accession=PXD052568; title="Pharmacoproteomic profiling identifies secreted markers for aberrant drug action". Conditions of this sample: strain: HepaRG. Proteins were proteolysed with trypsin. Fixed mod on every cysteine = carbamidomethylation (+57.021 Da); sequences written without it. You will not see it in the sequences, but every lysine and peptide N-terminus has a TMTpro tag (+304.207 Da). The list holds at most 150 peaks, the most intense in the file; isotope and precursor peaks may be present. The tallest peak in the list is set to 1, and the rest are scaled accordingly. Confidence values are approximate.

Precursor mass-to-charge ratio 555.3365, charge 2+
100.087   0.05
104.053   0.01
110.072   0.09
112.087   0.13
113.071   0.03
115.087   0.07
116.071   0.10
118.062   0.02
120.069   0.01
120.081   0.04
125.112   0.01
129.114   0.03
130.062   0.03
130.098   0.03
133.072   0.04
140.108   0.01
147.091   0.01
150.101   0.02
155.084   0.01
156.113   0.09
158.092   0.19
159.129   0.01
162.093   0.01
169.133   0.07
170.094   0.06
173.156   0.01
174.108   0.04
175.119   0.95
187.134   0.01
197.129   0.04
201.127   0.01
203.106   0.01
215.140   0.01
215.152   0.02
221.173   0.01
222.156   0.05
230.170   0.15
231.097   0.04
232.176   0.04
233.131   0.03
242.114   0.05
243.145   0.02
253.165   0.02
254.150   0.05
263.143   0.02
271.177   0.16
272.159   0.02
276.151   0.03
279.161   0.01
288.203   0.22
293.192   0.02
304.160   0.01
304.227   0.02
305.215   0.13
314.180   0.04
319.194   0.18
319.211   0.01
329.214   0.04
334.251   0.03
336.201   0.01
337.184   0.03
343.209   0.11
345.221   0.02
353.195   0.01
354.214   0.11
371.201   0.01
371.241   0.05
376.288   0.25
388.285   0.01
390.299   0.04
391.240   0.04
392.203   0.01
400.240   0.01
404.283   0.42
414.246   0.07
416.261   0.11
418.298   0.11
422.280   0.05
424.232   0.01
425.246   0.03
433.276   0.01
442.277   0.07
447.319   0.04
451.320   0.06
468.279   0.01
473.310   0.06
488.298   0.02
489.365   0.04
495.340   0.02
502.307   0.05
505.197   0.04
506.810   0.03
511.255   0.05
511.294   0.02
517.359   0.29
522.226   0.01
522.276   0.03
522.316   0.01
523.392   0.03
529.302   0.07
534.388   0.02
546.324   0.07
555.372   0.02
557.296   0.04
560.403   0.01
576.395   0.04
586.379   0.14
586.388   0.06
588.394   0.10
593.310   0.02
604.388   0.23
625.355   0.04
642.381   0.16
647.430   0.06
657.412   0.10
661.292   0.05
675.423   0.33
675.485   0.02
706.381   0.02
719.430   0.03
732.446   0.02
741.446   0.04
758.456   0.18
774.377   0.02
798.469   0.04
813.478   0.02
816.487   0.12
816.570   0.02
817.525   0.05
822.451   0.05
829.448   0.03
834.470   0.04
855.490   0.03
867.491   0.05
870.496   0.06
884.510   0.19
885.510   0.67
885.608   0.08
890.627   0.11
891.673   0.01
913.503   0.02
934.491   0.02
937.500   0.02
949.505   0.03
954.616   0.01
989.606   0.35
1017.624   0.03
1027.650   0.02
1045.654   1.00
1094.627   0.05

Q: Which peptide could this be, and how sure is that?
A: VLSAM(+15.99)IR
Assignment confidence: high

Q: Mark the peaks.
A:
y1	175.119
y2	288.203
y5	593.310
y6	706.381
b1	404.283
b2	517.359
b3	604.388
b4	675.423
b5	822.451
y1-NH3	158.092
y2-NH3	271.177
y5-CH4SO	529.302
y6-CH4SO	642.381
b3-H2O	586.388
b4-H2O	657.412
a1	376.288
a2	489.365
a3	576.395
a4	647.430
precursor-H2O²⁺	546.324
internal LSA	272.159
Imm-M	104.053

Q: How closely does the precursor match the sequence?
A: That is an error of -1.3 ppm, since the calculated m/z is 555.3372.

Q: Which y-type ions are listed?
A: y1, y2, y5 and y6.

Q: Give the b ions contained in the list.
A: b1, b2, b3, b4 and b5.